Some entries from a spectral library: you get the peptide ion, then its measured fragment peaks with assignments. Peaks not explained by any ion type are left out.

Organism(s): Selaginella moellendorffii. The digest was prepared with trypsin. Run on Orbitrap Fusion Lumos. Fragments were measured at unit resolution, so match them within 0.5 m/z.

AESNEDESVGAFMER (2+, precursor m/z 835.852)
582.41 28 y4
653.59 20 y5
710.35 100 y6
775.54 26 b7
809.71 63 y7
810.57 39 y7+i
827.13 56 prec-H2O²⁺
943.68 14 b9-H2O
944.48 16 b9-NH3
961.44 22 b9
1496.94 13 b14
Est. probability: 99%

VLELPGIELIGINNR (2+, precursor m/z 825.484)
342.30 8 b3
403.38 5 y3
455.27 15 b4
516.49 9 y4
573.44 21 y5
598.47 18 y11²⁺
655.14 20 y12²⁺
686.57 8 y6
687.57 4 y6+i
719.64 8 y13²⁺
722.59 10 b7
776.32 7 y14²⁺
799.56 7 y7
816.76 8 prec-H2O²⁺
851.71 4 b8
928.73 14 y8
929.84 5 y8+i
964.82 9 b9
1077.92 20 b10
1078.86 7 b10+i
1134.97 7 b11
1135.98 4 b11+i
1195.90 100 y11
1196.92 37 y11+i
1247.94 6 b12
Est. probability: 99%

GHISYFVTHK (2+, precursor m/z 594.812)
195.21 13 b2
290.33 5 b3-H2O
308.19 24 b3
385.28 10 y3
395.38 11 b4
484.48 7 y4
522.17 10 b9²⁺
540.43 13 b5-H2O
541.43 6 b5-H2O+i
558.33 5 b5
566.50 7 y9²⁺
585.90 69 prec-H2O²⁺
631.60 8 y5
794.59 26 y6
795.74 8 y6+i
804.52 15 b7
863.67 9 y7-H2O
881.65 100 y7
882.70 40 y7+i
887.65 4 b8-H2O
994.73 77 y8
995.73 29 y8+i
1042.75 10 b9
1043.60 5 b9+i
Est. probability: 99%

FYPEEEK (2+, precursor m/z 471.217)
283.20 31 a2
311.19 25 b2
316.34 4 y5²⁺
462.04 49 prec-H2O²⁺
631.47 100 y5
632.41 30 y5+i
Est. probability: 85%

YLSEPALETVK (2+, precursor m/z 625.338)
249.20 17 a2
277.16 17 b2
364.45 4 b3
475.34 15 b4-H2O
478.47 9 y9-H2O²⁺
487.49 10 y9²⁺
493.35 14 b4
494.20 6 b4+i
590.49 4 b5
616.31 74 prec-H2O²⁺
757.60 55 y7
758.64 21 y7+i
868.52 3 y8-H2O
886.66 9 y8
973.70 100 y9
974.74 42 y9+i
Est. probability: 95%